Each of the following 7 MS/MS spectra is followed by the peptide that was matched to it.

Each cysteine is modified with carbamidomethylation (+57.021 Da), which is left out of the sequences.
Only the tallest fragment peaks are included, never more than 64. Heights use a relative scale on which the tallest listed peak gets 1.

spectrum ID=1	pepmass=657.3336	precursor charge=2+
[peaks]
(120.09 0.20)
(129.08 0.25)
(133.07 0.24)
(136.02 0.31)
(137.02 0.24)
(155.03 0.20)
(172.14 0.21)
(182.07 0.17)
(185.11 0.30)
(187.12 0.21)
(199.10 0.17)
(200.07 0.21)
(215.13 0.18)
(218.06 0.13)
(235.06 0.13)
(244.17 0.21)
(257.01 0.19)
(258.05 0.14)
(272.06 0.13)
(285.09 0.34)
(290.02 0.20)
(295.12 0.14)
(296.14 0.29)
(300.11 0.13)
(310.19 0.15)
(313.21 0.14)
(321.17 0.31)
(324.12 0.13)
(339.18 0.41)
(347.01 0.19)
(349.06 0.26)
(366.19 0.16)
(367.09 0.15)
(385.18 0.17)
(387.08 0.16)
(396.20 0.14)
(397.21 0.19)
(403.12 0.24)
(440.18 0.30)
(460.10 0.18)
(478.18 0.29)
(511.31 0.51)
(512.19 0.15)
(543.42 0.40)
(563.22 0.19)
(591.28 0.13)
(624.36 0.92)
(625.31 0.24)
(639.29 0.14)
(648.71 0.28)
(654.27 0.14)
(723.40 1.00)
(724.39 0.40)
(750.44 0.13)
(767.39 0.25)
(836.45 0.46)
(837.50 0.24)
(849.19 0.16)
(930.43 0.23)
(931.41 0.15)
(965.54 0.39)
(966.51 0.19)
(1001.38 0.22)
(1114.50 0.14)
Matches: {"MGCEIVIATPGR[Label:13C(6)15N(4)]": 0.99}
Precursor neutral mass: 1312.653 Da
Order taken from the database: M1-C3, P10-G11
Annotation: y1+ 185.11, a3+ or y3-H2O+ 321.17, y3+ 339.18, b3+ 349.06, y4+ 440.18, b4-H2O+ 460.10, b4+ 478.18, y5+ 511.31, y5+ 13C 512.19, a5+ 563.22, b5+ 591.28, y6+ 624.36, y6+ 13C 625.31, y7+ 723.40, y7+ 13C 724.39, y8+ 836.45, y8+ 13C 837.50, y9+ 965.54, y9+ 13C 966.51

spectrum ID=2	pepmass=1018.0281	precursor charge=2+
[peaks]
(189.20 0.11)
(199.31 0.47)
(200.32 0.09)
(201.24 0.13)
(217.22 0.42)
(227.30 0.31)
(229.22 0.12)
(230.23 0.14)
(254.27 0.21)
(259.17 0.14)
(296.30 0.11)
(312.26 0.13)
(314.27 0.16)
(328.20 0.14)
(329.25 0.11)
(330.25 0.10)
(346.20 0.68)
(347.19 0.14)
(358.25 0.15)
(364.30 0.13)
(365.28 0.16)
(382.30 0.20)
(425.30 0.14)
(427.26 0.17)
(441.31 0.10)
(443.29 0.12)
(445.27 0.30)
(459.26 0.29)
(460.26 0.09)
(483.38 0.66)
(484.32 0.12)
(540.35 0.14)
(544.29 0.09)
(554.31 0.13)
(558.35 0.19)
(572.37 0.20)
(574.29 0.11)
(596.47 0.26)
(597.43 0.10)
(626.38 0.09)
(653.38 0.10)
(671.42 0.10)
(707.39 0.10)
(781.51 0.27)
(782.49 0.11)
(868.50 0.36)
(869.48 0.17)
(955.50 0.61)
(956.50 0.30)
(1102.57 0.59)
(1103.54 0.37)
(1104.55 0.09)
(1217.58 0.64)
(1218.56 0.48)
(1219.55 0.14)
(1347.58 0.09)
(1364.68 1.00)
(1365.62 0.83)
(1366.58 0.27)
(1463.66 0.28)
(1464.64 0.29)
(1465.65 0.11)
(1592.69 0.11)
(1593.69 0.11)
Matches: {"LLSEEVFDFSSGQITQVK[Label:13C(6)15N(2)]": 0.99}
Precursor neutral mass: 2034.042 Da
Order taken from the database: G12-Q13, V17-K18
Annotation: a2+ 199.31, b2+ 227.30, y2+ 254.27, b3-H2O+ 296.30, b3+ 314.27, y3-H2O+ 364.30, y3-NH3+ 365.28, y3+ 382.30, b4-H2O+ 425.30, b4+ 443.29, y4+ 483.38, y4+ 13C 484.32, a5+ 544.29, b5-H2O+ 554.31, b5+ 572.37, y5+ 596.47, y5+ 13C 597.43, b6-H2O+ 653.38, b6+ 671.42, y6-NH3+ 707.39, y7+ 781.51, y7+ 13C 782.49, y8+ 868.50, y8+ 13C 869.48, y9+ 955.50, y9+ 13C 956.50, y10+ 1102.57, y10+ 13C 1103.54, y11+ 1217.58, y11+ 13C 1218.56, y12+ 1364.68, y12+ 13C 1365.62, y13+ 1463.66, y13+ 13C 1464.64

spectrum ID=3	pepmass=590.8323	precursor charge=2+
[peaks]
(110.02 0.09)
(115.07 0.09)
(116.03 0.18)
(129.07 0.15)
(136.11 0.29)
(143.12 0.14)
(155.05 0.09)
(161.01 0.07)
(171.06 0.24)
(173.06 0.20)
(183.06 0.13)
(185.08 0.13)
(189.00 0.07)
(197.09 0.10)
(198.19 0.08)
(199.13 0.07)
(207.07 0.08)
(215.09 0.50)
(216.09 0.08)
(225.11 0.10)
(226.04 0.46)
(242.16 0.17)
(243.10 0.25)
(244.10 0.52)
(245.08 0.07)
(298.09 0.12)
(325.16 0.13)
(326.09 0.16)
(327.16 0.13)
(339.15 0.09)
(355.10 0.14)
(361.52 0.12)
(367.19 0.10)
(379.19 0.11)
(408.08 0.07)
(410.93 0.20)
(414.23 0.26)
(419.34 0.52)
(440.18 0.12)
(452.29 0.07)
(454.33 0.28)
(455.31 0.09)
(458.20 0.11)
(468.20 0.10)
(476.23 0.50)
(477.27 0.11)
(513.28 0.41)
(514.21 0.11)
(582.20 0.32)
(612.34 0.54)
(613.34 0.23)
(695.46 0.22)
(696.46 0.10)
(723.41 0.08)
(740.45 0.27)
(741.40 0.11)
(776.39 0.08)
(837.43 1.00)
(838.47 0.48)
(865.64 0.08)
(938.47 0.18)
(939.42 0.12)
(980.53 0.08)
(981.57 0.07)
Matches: {"ELTPQVVSAAR[Label:13C(6)15N(4)]": 0.99}
Precursor neutral mass: 1179.650 Da
Order taken from the database: E1-L2
Annotation: y1+ 185.08, a2+ 215.09, b2-H2O+ 225.11, b2+ 243.10, b3-H2O+ 326.09, y3+ 327.16, y4+ 414.23, y8++ 419.34, y5+ 513.28, y5+ 13C 514.21, precursor-H2O++ 582.20, y6+ 612.34, y6+ 13C 613.34, y7-NH3+ 723.41, y7+ 740.45, y7+ 13C 741.40, y8+ 837.43, y8+ 13C 838.47, y9+ 938.47, y9+ 13C 939.42

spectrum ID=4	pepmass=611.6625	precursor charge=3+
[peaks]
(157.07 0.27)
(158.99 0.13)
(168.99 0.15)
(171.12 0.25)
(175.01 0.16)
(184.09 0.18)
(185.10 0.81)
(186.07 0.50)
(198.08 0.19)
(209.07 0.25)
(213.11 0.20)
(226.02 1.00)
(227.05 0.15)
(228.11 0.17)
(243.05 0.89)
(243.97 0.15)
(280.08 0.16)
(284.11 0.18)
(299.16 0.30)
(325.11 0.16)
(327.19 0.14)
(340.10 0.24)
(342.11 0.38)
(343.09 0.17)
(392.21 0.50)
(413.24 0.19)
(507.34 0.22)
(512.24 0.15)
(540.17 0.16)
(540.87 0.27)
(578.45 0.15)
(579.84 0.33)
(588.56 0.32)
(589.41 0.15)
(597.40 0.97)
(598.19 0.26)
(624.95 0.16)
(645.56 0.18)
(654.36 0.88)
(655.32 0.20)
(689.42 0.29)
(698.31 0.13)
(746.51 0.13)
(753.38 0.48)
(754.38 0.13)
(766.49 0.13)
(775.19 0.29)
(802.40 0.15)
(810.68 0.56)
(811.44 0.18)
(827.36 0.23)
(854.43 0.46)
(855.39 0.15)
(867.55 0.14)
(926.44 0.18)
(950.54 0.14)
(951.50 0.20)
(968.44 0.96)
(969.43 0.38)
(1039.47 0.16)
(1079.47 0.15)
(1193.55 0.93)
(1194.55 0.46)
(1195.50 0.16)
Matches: {"NQVALNPQNTVFDAK[Label:13C(6)15N(2)]R[Label:13C(6)15N(4)]": 0.99}
Precursor neutral mass: 1831.966 Da
Order taken from the database: N1-Q2, L5-N6, P7-Q8, V11-F12, A14-K15
Annotation: y1+ 185.10, b2-NH3+ 226.02, b2+ 243.05, b3-NH3+ 325.11, b3+ 342.11, y3+ 392.21, b4+ 413.24, y4+ 507.34, b10++ 540.87, y10++ 597.40, y5+ or y11++ 654.36, y13++ 746.51, y6+ 753.38, y6+ 13C 754.38, y7+ 854.43, y7+ 13C 855.39, y8+ 968.44, y8+ 13C 969.43, y9-NH3+ 1079.47, y10+ 1193.55, y10+ 13C 1194.55

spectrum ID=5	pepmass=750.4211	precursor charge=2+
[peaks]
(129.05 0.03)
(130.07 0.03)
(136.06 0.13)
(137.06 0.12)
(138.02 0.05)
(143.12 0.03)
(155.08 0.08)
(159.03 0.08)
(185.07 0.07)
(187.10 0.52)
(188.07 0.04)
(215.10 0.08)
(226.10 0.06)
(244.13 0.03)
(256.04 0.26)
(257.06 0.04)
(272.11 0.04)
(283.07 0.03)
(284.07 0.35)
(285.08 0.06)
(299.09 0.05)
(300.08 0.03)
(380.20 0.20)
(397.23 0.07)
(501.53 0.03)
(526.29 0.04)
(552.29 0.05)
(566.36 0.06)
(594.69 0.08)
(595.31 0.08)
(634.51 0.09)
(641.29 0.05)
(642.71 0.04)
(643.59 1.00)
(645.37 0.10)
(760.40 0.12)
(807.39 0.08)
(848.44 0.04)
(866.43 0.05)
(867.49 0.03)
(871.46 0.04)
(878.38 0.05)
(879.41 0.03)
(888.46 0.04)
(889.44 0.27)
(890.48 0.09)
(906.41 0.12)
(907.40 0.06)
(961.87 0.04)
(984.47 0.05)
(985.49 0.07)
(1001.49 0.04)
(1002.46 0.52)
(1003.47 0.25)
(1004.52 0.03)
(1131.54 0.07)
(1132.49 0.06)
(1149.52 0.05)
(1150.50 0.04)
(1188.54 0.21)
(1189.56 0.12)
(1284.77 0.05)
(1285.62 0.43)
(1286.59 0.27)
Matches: {"TIPWLEDR[Label:13C(6)15N(4)]VPQK[Label:13C(6)15N(2)]": 0.99}
Precursor neutral mass: 1498.828 Da
Order taken from the database: T1-I2, R8-V9
Annotation: y1+ 155.08, Imm-W 159.03, a2+ 187.10, b2+ 215.10, y2+ 283.07, a3+ 284.07, y3+ 380.20, y10-H2O++ 634.51, y10++ 643.59, y5+ 645.37, y6+ 760.40, y7-H2O+ 871.46, y7+ 889.44, y7+ 13C 890.48, y8-H2O+ 984.47, y8-NH3+ 985.49, y8+ 1002.46, y9+ 1188.54, y9+ 13C 1189.56, y10+ 1285.62, y10+ 13C 1286.59

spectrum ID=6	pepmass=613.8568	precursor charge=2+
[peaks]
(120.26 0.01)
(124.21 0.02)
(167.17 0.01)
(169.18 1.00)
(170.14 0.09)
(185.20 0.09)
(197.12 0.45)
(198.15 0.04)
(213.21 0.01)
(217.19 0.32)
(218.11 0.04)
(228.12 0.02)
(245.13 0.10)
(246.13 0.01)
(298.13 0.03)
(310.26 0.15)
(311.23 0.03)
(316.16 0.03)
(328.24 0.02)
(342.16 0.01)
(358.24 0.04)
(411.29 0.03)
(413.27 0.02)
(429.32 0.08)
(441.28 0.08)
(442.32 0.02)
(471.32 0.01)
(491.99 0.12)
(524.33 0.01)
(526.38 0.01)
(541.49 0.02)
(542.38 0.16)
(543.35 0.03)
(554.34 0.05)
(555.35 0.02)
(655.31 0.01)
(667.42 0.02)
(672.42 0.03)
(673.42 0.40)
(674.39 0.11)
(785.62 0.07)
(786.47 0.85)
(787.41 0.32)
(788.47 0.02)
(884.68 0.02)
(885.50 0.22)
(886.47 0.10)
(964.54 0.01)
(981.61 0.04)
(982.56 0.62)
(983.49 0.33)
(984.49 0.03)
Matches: {"LMPVIMIIMR[Label:13C(6)15N(4)]": 0.99}
Precursor neutral mass: 1225.699 Da
Order taken from the database: L1-M2
Annotation: y1-H2O+ 167.17, y1+ 185.20, a2+ 217.19, b2+ 245.13, y2-H2O+ 298.13, y2+ 316.16, b3+ 342.16, y3-H2O+ 411.29, a4+ 413.27, y3+ 429.32, b4+ 441.28, b4+ 13C 442.32, y8++ 491.99, y4+ 542.38, y4+ 13C 543.35, b5+ 554.34, b5+ 13C 555.35, b6-H2O+ 667.42, y5+ 673.42, y5+ 13C 674.39, y6+ 786.47, y6+ 13C 787.41, y7+ 885.50, y7+ 13C 886.47, y8+ 982.56, y8+ 13C 983.49

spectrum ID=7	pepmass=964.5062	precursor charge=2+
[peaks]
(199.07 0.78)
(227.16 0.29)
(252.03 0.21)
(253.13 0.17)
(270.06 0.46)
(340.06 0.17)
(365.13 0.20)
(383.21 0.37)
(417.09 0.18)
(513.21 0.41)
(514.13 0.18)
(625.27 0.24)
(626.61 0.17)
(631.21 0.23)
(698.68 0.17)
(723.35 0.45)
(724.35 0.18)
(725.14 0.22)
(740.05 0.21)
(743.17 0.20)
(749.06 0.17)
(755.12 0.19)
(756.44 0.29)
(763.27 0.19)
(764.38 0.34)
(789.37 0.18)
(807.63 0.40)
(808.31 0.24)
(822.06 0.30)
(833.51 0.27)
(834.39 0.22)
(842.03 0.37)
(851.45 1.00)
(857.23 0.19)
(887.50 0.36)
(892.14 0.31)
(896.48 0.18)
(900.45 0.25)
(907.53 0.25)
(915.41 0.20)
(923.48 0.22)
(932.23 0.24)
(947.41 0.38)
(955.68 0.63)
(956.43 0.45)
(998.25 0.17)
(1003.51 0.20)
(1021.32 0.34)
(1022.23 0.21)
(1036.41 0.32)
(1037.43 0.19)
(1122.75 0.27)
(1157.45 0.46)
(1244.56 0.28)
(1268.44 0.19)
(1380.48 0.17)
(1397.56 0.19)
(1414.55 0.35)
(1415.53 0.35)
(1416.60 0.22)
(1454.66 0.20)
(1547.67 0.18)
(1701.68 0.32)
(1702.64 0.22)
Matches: {"IISSIEQK[Label:13C(6)15N(2)]EENK[Label:13C(6)15N(2)]GGEDK[Label:13C(6)15N(2)]": 0.99}
Precursor neutral mass: 1926.998 Da
Order taken from the database: E6-Q7, N11-K12, G13-E15
Annotation: a2+ 199.07, b2+ 227.16, y2-H2O+ 252.03, y2+ 270.06, y5+ 513.21, b6-H2O+ 625.27, y6-H2O+ 631.21, y12-H2O++ 698.68, y7+ 763.27, y13++ 764.38, y14++ 807.63, y15++ 851.45, b16++ 887.50, y8+ 892.14, b8+ 907.53, precursor-H2O++ 955.68, precursor-NH3++ 956.43, y9+ 1021.32, y9+ 13C 1022.23, b9+ 1036.41, b9+ 13C 1037.43, y10+ 1157.45, y11-NH3+ 1268.44, y12-NH3+ or b12-H2O+ 1397.56, y12+ 1414.55, b12+ 1415.53, b12+ 13C 1416.60, b13-H2O+ 1454.66, y15+ 1701.68, y15+ 13C 1702.64

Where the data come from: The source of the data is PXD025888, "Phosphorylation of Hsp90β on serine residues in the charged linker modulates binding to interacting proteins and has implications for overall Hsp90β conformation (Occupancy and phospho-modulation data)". The biological source of the sample is Homo sapiens. The mass spectrometer used for acquisition was Orbitrap Fusion. Low-resolution MS/MS; allow 0.5 m/z on fragment masses.